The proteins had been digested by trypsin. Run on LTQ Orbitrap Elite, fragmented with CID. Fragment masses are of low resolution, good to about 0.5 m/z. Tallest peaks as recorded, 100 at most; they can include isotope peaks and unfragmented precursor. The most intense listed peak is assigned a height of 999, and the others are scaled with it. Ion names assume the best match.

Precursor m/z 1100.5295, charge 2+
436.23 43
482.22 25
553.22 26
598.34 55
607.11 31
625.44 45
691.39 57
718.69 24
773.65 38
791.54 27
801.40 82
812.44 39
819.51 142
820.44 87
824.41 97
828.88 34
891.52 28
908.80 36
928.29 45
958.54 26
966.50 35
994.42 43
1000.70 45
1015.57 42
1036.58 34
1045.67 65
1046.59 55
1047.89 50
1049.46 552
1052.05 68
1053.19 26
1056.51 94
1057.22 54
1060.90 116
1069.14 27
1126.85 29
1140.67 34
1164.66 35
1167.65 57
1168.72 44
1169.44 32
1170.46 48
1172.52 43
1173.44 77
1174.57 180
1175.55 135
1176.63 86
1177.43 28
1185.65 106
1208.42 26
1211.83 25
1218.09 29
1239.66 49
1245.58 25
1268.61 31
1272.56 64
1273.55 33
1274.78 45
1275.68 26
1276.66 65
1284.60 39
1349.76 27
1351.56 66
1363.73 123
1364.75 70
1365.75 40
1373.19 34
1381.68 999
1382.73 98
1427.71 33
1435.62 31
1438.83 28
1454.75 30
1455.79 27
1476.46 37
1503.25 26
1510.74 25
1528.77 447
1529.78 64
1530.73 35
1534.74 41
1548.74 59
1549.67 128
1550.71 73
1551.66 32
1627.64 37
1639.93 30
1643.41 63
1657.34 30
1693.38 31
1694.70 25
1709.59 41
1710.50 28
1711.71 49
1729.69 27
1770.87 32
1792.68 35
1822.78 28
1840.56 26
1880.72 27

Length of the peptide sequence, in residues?
It contains 18 residues.

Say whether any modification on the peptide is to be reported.
No, nothing to report.

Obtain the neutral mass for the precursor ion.
2199.044 Da, obtained as 2 × (m/z − 1.00728).

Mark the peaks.
436.23: y3 | 824.41: y6 | 1056.51: y8 | 1185.65: y9 | 1284.60: y10 | 1381.68: y11 | 691.39: y11++ | 1528.77: y12 | 1770.87: y14 | 819.51: b7 | 1015.57: b9 | 1275.68: b11 | 1167.65: y9-H2O | 1363.73: y11-H2O | 1510.74: y12-H2O | 801.40: b7-H2O | 791.54: a7 | 820.44: b7 isotope | 1168.72: y9-H2O isotope | 1382.73: y11 isotope | 1529.78: y12 isotope

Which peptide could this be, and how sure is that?
GSWVNKFPVEMTHNHNFR
Reliability: 0.99
Close rivals: -

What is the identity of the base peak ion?
The peak at m/z 1381.68 comes from y11, that is, the last 11 residues (PVEMTHNHNFR), charge 1+.

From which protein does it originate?
Heparin cofactor 2 (SERPIND1, P05546), residues 297 to 314.

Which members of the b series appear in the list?
b7, b9 and b11.